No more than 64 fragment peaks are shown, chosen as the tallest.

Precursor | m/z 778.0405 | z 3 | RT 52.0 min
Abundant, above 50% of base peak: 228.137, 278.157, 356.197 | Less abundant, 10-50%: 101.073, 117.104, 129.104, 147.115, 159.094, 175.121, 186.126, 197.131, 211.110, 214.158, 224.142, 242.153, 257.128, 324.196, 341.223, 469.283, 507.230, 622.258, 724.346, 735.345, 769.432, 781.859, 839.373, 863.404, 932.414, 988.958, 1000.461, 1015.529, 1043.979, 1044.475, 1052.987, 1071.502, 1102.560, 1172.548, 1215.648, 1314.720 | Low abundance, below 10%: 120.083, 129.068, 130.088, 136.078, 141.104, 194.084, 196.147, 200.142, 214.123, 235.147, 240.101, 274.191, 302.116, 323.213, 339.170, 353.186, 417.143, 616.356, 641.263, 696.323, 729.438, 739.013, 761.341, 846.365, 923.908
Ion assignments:
101.073	immonium Q
120.083	immonium F
129.104	y1-H2O
130.088	y1-NH3
147.115	y1
159.094	immonium W
200.142	a2
211.110	b2-NH3
228.137	b2
257.128	int QQ
278.157	y2
302.116	int WD
339.170	b3-NH3
356.197	b3
417.143	int WDD
469.283	b4
507.230	y4
622.258	y5
724.346	y12++
735.345	y6
781.859	y13++
839.373	y14++
863.404	y7
923.908	y15-NH3++
932.414	y15++
988.958	y16++
1000.461	y8
1043.979	y17-H2O++
1044.475	y17-NH3++
1052.987	y17++
1071.502	y9
1172.548	y10
Match: VQQLWDDFQTAHQLDNDMK (confidence 0.99)
Modifications: none | Elemental formula: C101H150N28O34S | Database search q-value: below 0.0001 | Precursor neutral mass: 2331.100 Da | Order not fixed by the main ion series: V1-Q2, F8-Q9, N16-D17
Probable co-eluting peptide: QLVLSGNDIENVVR, charge 2, m/z 778.44; its peaks: y1 175.121, b2 242.153, y2 274.191, b3 341.223, y6 729.438, y9 1015.529, y10 1102.560, y11 1215.648, y12 1314.720

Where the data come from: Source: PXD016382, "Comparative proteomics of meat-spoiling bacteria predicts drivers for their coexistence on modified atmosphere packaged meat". Proteolysis was carried out with trypsin. The instrument in this experiment was Q Exactive HF-X; ions were fragmented by HCD.